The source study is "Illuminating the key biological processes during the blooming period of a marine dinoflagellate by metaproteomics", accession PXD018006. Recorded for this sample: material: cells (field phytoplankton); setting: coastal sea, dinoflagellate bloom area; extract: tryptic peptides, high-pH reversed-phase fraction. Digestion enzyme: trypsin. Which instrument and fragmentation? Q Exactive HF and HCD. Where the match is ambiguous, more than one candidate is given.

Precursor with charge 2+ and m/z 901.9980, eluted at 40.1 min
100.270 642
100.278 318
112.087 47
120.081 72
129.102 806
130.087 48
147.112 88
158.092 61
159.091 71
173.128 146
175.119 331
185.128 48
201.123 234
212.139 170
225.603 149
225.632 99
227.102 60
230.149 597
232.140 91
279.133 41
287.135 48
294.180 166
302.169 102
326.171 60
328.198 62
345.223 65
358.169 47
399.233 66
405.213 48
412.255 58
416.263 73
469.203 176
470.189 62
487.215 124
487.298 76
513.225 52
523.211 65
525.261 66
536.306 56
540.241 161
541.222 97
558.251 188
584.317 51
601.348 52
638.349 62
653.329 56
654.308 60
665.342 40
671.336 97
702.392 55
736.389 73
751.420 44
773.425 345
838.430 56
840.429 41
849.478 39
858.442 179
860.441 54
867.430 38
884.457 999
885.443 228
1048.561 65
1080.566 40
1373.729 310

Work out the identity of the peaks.
120.081 -> F immonium, 129.102 -> y1-H2O, 130.087 -> y1-NH3, 147.112 -> y1, 173.128 -> a2, 201.123 -> b2, 294.180 -> y2, 302.169 -> b3, 405.213 -> y3-H2O, 412.255 -> b4-H2O, 536.306 -> y4, 638.349 -> b6-H2O, 665.342 -> y5, 736.389 -> y6, 751.420 -> y13++, 849.478 -> y7, 1048.561 -> y9, 1373.729 -> y12

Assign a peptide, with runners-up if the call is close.
SLTKPEVAQIAELEFK
Confidence in the match: secure, 99%
Other contenders: -